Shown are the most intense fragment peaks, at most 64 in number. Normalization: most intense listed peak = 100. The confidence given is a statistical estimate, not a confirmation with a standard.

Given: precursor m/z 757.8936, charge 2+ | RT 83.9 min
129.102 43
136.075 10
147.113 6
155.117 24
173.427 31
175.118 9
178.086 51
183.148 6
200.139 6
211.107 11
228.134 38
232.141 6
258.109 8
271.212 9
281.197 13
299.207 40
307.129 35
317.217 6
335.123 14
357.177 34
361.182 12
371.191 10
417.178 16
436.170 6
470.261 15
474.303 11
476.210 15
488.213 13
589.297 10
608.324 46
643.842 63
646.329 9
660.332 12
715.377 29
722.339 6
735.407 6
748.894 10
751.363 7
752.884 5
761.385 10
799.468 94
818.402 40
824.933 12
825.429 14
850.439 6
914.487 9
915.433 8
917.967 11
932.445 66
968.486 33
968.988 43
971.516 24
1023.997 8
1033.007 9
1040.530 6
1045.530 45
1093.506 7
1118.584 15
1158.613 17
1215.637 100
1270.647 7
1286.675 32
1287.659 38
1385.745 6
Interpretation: VQELLNGTAIDEGR, 0.99
Mods: none; Formula: C63H107N19O24; Mass error: -0.7 ppm; Matched intensity: 30%; Cleavages seen: 12 of 13; Taxon: Enterocloster hominis; Precursor neutral mass: 1513.773 Da; Order taken from the database: V1-Q2
Ion assignments: 175.118 y1, 200.139 a2, 211.107 b2-NH3, 228.134 b2, 232.141 y2, 357.177 b3, 361.182 y3, 371.191 int. QEL, 470.261 b4, 476.210 y4, 589.297 y5, 660.332 y6, 748.894 precursor-H2O²⁺, 761.385 y7, 818.402 y8, 932.445 y9, 1045.530 y10, 1158.613 y11, 1287.659 y12
Another precursor seems to contribute: KVAPFGDPVEVTVR (2+), giving 299.207 b3, 474.303 y4, 715.377 b7, 799.468 y7, 971.516 y9, 1118.584 y10, 1215.637 y11, 1286.675 y12, 1385.745 y13

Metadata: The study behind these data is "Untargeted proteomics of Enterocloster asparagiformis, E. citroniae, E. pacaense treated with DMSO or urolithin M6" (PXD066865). Experimental condition: material: cell lysate; treatment: vehicle (DMSO); time: 4 h. The digestion used trypsin. The peptides were measured on Orbitrap Fusion.